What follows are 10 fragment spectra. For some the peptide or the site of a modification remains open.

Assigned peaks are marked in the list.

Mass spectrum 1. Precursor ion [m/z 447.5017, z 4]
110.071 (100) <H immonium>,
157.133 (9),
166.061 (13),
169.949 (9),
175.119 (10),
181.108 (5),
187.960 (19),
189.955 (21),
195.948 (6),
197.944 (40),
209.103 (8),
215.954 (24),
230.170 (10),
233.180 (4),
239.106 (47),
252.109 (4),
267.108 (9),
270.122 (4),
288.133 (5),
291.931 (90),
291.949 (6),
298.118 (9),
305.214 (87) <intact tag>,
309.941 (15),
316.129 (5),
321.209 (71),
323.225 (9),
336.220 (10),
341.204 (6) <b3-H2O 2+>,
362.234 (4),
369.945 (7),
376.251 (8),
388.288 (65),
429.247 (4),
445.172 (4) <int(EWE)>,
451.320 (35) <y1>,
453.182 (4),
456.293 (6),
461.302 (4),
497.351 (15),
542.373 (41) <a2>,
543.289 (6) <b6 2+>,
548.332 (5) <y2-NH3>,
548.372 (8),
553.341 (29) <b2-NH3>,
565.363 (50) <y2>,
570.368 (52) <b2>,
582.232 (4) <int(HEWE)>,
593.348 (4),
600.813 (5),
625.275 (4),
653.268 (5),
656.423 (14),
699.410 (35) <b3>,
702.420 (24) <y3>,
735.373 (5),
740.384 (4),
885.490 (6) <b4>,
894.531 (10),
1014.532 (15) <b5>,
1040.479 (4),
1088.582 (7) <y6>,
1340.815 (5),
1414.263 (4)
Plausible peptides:
  K[TMTpro]HEWEAHNK[TMTpro]	0.80
  [TMTpro]-KHEWEAHNK[TMTpro]	0.15
The peaks do not settle the modification site.
Protein: Spectrin beta chain, non-erythrocytic 1 (Sptbn1, Q62261)
Residues: 2206-2214
Organism: Mus musculus
Precursor neutral mass: 1785.978 Da

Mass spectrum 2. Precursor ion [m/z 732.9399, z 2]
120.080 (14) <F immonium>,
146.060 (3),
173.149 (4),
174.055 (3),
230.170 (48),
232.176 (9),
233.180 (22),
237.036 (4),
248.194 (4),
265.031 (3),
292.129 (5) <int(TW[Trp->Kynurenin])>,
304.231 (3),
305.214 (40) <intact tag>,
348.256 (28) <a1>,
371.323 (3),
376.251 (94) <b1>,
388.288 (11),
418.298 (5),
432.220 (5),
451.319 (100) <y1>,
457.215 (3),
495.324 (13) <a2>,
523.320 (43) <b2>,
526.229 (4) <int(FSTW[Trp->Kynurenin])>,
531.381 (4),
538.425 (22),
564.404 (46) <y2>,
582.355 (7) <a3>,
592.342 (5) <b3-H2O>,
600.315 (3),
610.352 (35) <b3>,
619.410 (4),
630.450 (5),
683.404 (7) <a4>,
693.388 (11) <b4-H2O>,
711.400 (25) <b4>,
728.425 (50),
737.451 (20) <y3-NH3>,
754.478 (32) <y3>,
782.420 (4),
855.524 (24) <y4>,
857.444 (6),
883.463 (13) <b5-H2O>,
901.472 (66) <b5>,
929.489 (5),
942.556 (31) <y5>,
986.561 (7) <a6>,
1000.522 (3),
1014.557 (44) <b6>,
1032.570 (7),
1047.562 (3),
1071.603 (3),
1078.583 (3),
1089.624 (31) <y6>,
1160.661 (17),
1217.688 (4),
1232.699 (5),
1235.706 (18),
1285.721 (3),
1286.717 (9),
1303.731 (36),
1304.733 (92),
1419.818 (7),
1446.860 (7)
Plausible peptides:
  [TMTpro]-AFSTW[Trp->Kynurenin]LK[TMTpro]	0.90
Matched intensity: 62%
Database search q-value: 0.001
Protein: Moesin (Msn, P26041)
Residues: 54-60
Organism: Mus musculus
Precursor neutral mass: 1463.865 Da

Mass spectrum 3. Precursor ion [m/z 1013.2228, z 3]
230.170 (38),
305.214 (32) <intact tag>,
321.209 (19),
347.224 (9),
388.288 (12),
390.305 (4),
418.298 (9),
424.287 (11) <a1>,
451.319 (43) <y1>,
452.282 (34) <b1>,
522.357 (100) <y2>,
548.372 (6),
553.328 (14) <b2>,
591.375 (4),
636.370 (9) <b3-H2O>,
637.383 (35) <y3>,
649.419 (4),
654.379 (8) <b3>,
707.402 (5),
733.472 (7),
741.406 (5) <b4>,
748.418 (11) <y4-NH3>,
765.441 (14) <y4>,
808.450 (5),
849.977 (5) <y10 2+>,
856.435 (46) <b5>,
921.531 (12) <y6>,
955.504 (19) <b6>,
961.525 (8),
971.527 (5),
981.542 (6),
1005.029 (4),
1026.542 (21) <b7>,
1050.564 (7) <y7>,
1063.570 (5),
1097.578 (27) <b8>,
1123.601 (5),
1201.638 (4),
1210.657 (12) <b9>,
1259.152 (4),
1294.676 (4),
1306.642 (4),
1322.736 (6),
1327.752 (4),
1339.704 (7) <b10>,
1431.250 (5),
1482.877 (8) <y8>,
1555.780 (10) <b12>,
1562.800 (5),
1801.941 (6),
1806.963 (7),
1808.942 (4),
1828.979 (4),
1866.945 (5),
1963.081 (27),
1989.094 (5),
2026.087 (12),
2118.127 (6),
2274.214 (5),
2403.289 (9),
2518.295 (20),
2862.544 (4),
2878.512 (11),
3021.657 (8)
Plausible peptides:
  [TMTpro]-FTTSDVAAIETDK[TMTpro]EGVQN[Deamidated]AK[TMTpro]	0.99
Matched intensity: 60%
Protein: Hexokinase-1 (Hk1, P17710)
Residues: 390-409
Organism: Mus musculus
Precursor neutral mass: 3036.647 Da

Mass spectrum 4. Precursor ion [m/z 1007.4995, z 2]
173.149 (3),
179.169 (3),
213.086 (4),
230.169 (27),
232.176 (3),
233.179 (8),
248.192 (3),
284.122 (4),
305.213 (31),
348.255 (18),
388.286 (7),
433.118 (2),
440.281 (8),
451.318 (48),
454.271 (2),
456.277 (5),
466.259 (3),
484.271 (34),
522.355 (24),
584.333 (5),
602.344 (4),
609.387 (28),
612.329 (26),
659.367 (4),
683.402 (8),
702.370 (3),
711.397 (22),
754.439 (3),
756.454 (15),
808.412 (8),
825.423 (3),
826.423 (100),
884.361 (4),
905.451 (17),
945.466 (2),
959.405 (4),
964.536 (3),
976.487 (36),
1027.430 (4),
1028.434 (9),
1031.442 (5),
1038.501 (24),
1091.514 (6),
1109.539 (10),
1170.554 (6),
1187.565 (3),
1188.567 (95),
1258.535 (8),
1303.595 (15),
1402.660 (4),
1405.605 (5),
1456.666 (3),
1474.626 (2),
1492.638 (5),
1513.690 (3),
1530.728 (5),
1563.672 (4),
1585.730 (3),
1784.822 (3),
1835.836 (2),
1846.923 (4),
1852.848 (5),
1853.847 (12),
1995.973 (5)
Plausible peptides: no confident match
Precursor neutral mass: 2012.984 Da

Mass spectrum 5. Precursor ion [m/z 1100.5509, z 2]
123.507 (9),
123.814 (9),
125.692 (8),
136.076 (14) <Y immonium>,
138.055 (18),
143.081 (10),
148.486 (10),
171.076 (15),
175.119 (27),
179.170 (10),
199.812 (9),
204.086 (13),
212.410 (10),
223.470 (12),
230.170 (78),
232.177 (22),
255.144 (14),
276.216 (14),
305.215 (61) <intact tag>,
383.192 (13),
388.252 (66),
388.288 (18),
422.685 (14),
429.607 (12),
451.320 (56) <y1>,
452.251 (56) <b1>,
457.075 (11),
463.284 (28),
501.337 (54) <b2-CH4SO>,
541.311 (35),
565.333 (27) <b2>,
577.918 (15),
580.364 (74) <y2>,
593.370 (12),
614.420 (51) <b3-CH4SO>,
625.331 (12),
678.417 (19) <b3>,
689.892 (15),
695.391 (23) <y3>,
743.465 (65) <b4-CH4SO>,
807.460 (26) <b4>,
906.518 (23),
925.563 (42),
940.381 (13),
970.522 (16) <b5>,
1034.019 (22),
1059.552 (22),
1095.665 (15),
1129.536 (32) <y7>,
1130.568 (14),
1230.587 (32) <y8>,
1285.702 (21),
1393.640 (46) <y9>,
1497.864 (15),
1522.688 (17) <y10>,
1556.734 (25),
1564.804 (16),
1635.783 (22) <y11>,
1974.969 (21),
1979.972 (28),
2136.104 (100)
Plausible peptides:
  [TMTpro]-M[Oxidation]LLEYTD[Dehydrated]SSYDEK[TMTpro]	0.35
  [TMTpro]-M[Oxidation]LLEYTDS[Dehydrated]SYDEK[TMTpro]	0.25
  [TMTpro]-M[Oxidation]LLEYTDSS[Dehydrated]YDEK[TMTpro]	0.25
The peaks do not settle the modification site.
Protein: Glutathione S-transferase Mu 1 (Gstm1, P10649)
Residues: 19-31
Organism: Mus musculus
Precursor neutral mass: 2199.087 Da

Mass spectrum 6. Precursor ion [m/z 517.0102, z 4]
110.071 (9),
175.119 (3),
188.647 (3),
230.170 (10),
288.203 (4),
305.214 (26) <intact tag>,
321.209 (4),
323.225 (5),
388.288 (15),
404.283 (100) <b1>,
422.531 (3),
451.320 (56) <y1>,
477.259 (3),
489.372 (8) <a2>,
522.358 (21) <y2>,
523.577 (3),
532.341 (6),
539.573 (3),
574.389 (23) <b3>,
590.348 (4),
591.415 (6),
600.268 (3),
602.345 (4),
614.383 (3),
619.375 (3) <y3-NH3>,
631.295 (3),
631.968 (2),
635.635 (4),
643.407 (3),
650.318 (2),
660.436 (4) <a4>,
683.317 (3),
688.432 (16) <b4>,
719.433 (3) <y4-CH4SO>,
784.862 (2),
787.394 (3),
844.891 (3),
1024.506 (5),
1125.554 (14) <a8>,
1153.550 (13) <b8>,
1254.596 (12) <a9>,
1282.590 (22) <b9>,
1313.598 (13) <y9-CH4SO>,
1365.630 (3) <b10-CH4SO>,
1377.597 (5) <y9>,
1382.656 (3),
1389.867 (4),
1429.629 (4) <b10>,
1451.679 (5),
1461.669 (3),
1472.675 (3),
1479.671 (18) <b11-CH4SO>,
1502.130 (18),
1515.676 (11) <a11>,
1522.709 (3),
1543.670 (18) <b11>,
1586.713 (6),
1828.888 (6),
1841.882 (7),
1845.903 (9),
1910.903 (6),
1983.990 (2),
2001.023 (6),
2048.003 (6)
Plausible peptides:
  [TMTpro]-VLGNPSNEEM[Oxidation]NAK[TMTpro] and a calcium ion in place of two protons (+37.947 Da), position not fixed by the fragments	0.90
Protein: Myosin light chain 1/3, skeletal muscle isoform (Myl1, P05977)
Residues: 88-100
Organism: Mus musculus
Precursor neutral mass: 2064.012 Da

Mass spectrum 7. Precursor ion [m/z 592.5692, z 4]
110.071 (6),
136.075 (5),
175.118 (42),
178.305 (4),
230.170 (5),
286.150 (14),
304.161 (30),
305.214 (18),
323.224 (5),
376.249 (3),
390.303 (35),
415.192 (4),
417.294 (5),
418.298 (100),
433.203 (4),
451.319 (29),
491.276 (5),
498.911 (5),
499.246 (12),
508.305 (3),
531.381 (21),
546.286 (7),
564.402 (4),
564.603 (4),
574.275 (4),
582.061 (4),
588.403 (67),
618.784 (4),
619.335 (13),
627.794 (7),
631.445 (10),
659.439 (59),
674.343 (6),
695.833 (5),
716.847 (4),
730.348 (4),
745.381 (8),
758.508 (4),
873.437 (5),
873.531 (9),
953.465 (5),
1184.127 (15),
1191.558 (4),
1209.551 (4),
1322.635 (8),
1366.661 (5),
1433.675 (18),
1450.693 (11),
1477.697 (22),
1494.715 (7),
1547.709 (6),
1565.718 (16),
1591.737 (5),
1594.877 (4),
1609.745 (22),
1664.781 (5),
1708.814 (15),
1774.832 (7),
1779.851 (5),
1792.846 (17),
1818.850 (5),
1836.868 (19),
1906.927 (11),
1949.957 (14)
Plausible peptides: unidentified
Precursor neutral mass: 2366.248 Da

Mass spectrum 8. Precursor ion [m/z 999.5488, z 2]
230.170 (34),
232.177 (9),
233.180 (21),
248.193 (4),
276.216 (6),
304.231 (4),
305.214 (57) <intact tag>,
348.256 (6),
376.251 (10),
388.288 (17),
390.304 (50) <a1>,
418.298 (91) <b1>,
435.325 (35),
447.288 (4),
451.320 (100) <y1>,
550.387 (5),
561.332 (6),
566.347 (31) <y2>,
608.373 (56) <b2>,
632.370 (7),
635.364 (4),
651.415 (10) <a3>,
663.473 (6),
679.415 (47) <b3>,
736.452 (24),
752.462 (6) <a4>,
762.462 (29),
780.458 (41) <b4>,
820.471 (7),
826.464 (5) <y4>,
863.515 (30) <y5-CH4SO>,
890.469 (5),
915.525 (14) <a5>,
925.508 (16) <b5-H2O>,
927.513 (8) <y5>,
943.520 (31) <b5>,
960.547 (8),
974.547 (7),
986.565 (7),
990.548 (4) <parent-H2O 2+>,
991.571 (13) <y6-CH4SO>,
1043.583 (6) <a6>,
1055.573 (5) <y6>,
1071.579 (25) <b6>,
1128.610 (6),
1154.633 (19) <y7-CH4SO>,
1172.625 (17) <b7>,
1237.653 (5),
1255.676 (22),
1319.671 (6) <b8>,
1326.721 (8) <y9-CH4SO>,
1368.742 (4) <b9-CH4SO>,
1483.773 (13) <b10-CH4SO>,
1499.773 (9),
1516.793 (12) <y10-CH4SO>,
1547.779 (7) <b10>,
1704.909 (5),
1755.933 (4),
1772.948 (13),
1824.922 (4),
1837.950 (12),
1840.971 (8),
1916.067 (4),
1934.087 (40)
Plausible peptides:
  [TMTpro]-IW[Trp->Kynurenin]ATYQTM[Oxidation]LDK[TMTpro]	0.90
Matched intensity: 65%
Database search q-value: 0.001
Protein: Collagen alpha-1(XVIII) chain (Col18a1, P39061)
Residues: 1465-1475
Organism: Mus musculus
Precursor neutral mass: 1997.083 Da

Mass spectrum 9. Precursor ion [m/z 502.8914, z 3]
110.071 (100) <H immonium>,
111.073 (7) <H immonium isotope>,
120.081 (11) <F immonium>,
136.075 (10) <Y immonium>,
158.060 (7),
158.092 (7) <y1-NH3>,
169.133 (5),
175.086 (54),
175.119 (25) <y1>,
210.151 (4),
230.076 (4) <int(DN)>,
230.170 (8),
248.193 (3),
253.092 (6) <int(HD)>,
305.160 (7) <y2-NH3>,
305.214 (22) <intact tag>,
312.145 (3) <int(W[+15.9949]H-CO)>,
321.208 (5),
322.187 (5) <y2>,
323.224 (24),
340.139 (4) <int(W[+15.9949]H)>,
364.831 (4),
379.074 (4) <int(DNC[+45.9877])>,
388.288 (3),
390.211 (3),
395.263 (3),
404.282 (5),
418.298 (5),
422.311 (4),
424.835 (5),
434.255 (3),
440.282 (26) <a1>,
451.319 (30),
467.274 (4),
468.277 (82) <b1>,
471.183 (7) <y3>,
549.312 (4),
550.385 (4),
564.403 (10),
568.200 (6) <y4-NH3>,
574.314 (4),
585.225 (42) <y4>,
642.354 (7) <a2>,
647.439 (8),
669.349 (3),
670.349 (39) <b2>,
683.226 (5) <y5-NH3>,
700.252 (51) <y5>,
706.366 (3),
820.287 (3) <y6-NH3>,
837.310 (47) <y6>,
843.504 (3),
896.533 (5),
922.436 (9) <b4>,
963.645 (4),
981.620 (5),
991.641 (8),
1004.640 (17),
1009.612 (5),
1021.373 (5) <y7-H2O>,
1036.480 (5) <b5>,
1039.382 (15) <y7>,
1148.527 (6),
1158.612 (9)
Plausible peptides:
  [+304.2071]-YW[+15.9949]HDNC[+45.9877]FR	0.40
Precursor neutral mass: 1505.652 Da

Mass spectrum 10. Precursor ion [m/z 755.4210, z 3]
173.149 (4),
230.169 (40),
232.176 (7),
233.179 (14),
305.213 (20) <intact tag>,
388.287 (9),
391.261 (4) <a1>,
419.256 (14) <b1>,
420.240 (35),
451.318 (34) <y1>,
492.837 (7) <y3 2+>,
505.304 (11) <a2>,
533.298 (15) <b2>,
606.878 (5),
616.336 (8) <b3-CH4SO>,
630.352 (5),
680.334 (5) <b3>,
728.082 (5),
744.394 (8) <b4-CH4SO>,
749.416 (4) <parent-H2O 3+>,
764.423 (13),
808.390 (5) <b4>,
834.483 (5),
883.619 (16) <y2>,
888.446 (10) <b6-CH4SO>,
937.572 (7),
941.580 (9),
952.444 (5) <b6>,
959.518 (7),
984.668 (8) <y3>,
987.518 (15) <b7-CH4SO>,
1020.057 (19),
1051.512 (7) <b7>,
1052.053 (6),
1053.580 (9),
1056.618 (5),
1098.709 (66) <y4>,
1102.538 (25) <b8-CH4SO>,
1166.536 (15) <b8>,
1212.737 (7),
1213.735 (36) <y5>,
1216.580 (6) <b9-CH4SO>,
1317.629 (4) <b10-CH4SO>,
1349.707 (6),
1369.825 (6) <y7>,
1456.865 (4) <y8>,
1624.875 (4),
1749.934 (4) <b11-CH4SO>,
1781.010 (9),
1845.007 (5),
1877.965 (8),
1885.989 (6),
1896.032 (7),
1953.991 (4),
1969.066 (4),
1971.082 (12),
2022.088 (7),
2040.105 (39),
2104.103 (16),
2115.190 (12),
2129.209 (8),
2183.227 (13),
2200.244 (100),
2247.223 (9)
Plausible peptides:
  [TMTpro]-NNM[Oxidation]QSGVN[Deamidated]NTK[TMTpro]K[TMTpro]	0.99
Matched intensity: 43%
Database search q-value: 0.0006
Protein: NADH dehydrogenase [ubiquinone] iron-sulfur protein 4, mitochondrial (Ndufs4, Q9CXZ1)
Residues: 85-96
Organism: Mus musculus
Precursor neutral mass: 2263.241 Da

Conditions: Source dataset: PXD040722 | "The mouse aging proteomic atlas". Sampled organism(s): Mus musculus. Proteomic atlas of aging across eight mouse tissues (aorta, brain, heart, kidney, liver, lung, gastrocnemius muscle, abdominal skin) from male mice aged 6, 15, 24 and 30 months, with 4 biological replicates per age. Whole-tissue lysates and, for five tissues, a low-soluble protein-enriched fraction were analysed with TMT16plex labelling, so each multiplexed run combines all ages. Proteins were subjected to digestion with trypsin. The data come from Orbitrap Fusion Lumos.